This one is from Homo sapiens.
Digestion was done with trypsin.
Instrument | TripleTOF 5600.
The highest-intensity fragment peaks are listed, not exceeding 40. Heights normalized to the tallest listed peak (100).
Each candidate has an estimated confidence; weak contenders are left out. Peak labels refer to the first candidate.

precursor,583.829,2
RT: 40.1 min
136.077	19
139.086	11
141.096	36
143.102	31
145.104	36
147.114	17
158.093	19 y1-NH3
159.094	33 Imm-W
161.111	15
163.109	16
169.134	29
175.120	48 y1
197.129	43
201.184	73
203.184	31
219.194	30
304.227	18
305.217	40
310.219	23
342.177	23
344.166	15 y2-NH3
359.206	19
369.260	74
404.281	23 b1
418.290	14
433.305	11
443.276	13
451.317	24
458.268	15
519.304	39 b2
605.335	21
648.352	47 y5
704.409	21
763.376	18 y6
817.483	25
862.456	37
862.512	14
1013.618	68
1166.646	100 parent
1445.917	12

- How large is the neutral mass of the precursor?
  A neutral mass of 1165.643 Da follows from (m/z − 1.00728) × 2.

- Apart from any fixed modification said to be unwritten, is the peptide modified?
  Yes. Modification(s): an iTRAQ 8-plex tag on the N-terminus.

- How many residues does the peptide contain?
  Residues: 7.

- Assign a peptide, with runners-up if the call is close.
  [iTRAQ8plex]-VDLSSWR, 90%